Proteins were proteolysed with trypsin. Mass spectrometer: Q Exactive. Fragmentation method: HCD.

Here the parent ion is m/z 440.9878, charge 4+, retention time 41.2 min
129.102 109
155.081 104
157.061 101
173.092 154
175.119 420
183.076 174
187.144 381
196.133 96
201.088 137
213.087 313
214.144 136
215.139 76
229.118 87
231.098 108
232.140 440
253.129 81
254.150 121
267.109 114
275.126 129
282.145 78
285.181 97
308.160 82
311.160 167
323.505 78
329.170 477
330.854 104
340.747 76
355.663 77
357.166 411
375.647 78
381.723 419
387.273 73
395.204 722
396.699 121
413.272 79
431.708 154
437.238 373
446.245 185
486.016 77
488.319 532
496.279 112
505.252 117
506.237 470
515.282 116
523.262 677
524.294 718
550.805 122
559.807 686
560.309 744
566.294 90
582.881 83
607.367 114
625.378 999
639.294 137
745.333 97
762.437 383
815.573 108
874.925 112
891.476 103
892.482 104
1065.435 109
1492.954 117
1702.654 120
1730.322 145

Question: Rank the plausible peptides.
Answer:
  EAVETLAGVEHHTLVR (0.99)

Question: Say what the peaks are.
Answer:
173.092	a2
175.119	y1
183.076	b2-H2O
187.144	internal-TL-CO
201.088	b2
213.087	internal-ET-H2O
215.139	internal-TL
229.118	internal-VE
231.098	internal-ET
267.109	internal-EH
275.126	internal-HH
282.145	b3-H2O
330.854	y8+++
381.723	y6++
387.273	y3
437.238	y7-H2O++
446.245	y7++
488.319	y4
515.282	y9-H2O++
524.294	y9++
550.805	y10-H2O++
559.807	y10++
560.309	y10++ isotope
607.367	y5-H2O
625.378	y5
762.437	y6
891.476	y7
892.482	y7 isotope

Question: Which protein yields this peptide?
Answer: Signal peptidase I (THSYN_23915, A0A2K8UE34), residues 187 to 202.

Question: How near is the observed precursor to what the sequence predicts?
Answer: That is an error of +0.2 ppm, since the calculated m/z is 440.9877.

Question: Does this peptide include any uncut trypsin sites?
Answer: No missed cleavages.

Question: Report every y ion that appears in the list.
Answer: y1, y3, y4, y5, y6, y7, y8, y9 and y10.